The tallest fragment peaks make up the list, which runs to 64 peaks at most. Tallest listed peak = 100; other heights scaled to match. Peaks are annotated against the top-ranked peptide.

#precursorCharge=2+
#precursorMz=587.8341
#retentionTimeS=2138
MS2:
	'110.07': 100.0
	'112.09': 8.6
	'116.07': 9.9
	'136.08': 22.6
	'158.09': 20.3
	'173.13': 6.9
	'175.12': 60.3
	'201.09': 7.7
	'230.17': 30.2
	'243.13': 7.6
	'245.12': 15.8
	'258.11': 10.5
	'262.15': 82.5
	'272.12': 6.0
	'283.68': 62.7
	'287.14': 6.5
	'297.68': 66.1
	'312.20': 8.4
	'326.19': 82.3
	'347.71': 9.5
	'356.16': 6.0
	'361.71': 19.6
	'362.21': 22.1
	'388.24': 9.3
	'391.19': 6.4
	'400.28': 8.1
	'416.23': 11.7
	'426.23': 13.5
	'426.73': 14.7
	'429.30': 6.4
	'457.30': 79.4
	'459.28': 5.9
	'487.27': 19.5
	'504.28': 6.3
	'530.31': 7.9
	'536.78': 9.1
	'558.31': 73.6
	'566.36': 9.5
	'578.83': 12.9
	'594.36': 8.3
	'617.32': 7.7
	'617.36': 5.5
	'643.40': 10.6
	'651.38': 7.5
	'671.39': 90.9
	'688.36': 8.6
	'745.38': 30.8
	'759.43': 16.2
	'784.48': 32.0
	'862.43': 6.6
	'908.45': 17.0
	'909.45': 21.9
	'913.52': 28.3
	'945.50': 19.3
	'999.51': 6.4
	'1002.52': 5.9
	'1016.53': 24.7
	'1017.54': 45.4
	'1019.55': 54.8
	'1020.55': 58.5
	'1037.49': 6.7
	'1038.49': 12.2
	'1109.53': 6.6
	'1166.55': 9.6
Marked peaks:
  112.09 imm R-NH3
  158.09 y_1-NH3
  175.12 y_1
  230.17 intact tag
  245.12 y_2-NH3
  262.15 y_2
  272.12 EAA internal
  388.24 a_2
  391.19 y_3
  416.23 b_2
  459.28 a_3
  487.27 b_3
  504.28 y_4
  530.31 a_4
  558.31 b_4
  578.83 precursor-H2O++
  617.36 y_5
  643.40 a_5
  671.39 b_5
  759.43 y_7
  784.48 b_6
  913.52 b_7
Rank 1: [+229.1629]-GEAALLESR
Confidence: 99%
Also possible: -
Modifications: a TMT 6/10/11-plex tag on the N-terminus
Chemical formula: C47[13C]4H88N13[15N]O17
Precursor mass error: -1.7 ppm
Intensity explained: 37%
Bond coverage: 7 of 8
Protein match: Meprin A subunit alpha (Mep1a, P28825)
Taxon: Mus musculus
Order not shown by the fragments: G1-E2
Apparently also in the isolation window: [+229.1629]-IGGHGAEYGAEALER (3+), giving b_2 400.28, b_3 457.30, b_4 594.36, y_5 617.32, b_5 651.38, y_6 688.36, y_7 745.38, y_8 908.45, y_9 1037.49

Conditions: Sample source (organism): Mus musculus. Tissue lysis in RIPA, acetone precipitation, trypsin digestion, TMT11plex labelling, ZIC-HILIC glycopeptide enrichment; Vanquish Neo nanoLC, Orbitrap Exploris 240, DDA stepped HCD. Sample details: strain: C57BL/6N; sex: male and female mixed in TMT set. Enzyme used for proteolysis: trypsin. The instrument was Orbitrap Exploris 240, and the fragmentation method was HCD.